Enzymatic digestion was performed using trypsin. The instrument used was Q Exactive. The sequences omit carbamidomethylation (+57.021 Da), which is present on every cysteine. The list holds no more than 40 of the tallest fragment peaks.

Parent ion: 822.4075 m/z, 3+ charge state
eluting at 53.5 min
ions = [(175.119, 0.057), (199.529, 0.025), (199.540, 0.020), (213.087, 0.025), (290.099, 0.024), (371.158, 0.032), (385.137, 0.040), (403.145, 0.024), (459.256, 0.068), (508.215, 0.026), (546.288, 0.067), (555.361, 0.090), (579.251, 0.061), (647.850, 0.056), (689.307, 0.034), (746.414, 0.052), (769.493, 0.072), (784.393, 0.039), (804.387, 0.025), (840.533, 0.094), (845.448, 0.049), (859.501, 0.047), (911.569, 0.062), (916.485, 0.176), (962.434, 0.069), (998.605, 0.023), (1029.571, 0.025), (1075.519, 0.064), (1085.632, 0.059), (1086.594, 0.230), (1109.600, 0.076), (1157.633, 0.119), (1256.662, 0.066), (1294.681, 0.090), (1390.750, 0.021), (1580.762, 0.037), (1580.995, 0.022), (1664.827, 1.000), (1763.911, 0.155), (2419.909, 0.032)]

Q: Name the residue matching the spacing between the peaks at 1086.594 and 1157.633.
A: The spacing of 71.039 matches alanine (A), whose residue mass is 71.037.

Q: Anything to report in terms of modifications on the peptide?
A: Modifications to report: none.

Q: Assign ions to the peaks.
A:
mz,ion
175.119,y1+
845.448,y7+
916.485,y8+
1029.571,y9+
1086.594,y10+
1157.633,y11+
1294.681,y12+
647.850,y12++
784.393,y15++
1664.827,y16+
1763.911,y17+
403.145,b4+
385.137,b4-H2O+
371.158,PGTD internal
508.215,PGTDH internal
579.251,PGTDHA internal

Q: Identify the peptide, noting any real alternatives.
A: GDETLWVPGTDHAGIATQNVVER 99%
Probable second peptide in the scan: HYGPAYTTAIGTM[Oxidation]SSAATLPVALR (3+, m/z 822.42): y5+ 555.361, b6+ 689.307, y7+ 769.493, y8+ 840.533, y9+ 911.569, b9+ 962.434, y10+ 998.605, b10+ 1075.519, y11+ 1085.632